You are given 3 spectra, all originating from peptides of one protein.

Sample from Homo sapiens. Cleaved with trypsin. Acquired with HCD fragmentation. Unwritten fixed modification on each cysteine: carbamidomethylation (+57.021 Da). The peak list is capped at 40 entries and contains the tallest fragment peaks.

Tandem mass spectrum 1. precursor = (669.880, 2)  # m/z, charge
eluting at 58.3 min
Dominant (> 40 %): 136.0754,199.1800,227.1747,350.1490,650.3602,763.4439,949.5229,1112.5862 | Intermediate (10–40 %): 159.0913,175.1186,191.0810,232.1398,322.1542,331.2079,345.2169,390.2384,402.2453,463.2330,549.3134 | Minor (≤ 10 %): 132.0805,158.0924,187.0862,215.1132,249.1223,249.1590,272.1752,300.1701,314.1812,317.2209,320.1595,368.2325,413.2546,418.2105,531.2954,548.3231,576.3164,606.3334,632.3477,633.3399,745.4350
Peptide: LIYWLTFAVGR, probability 99%
Annotated peaks:
mz,ion
136.0754,immonium Y
158.0924,y1-NH3
159.0913,immonium W
175.1186,y1
199.1800,a2
215.1132,y2-NH3
227.1747,b2
232.1398,y2
249.1223,internal TF
272.1752,internal WL-CO
300.1701,internal WL
314.1812,y3-NH3
320.1595,internal TFA
322.1542,internal YW-CO
331.2079,y3
350.1490,internal YW
390.2384,b3
402.2453,y4
463.2330,internal IYW
548.3231,a4
549.3134,y5
576.3164,b4
632.3477,y6-H2O
633.3399,y6-NH3
650.3602,y6
745.4350,y7-H2O
763.4439,y7
949.5229,y8
1112.5862,y9

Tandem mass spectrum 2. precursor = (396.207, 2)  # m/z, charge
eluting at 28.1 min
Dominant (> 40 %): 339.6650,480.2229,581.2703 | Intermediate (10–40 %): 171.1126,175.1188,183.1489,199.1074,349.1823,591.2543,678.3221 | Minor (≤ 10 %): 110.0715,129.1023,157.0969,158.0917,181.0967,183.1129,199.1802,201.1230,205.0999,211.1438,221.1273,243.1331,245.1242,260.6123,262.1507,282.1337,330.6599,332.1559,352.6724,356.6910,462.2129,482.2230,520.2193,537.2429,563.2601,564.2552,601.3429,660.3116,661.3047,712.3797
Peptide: LPTMSSR, probability 99%
Annotated peaks:
mz,ion
158.0917,y1-NH3
171.1126,internal PT-CO
175.1188,y1
181.0967,internal PT-H2O
183.1489,a2
199.1074,internal PT
211.1438,b2
245.1242,y2-NH3
262.1507,y2
282.1337,y5-H2O++
330.6599,y6-H2O++
332.1559,y3-NH3
339.6650,y6++
349.1823,y3
462.2129,y4-H2O
480.2229,y4
563.2601,y5-H2O
581.2703,y5
660.3116,y6-H2O
678.3221,y6

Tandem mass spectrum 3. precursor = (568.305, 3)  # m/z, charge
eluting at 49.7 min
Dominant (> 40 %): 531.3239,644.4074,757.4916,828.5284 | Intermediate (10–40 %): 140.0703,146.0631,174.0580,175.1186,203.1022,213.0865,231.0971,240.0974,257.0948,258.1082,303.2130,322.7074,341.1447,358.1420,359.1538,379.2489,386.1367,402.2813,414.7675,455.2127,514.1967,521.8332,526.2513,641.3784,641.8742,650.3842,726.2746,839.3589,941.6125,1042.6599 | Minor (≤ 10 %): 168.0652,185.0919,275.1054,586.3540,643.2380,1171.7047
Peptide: (ac)-MTEQETLALLEVKR, probability 99%
Annotated peaks:
mz,ion
146.0631,a1
174.0580,b1
175.1186,y1
203.1022,internal TE-CO
213.0865,internal TE-H2O
231.0971,internal TE
240.0974,internal EQ-H2O
257.0948,b2-H2O
258.1082,internal EQ
275.1054,b2
303.2130,y2
322.7074,y5++
341.1447,internal TEQ-H2O
359.1538,internal TEQ
379.2489,y6++
386.1367,b3-H2O
402.2813,y3
414.7675,y7++
514.1967,b4-H2O
521.8332,y9++
531.3239,y4
586.3540,y10++
641.3784,y11-H2O++
641.8742,y11-NH3++
643.2380,b5-H2O
644.4074,y5
650.3842,y11++
757.4916,y6
828.5284,y7
941.6125,y8
1042.6599,y9
1171.7047,y10

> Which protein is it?
Transmembrane protein 79 (TMEM79, Q9BSE2).

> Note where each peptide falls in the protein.
MTEQETLALLEVKR (1-14), LPTMSSR (229-235), LIYWLTFAVGR (325-335).

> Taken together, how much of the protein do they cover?
32 of its 394 residues (8%).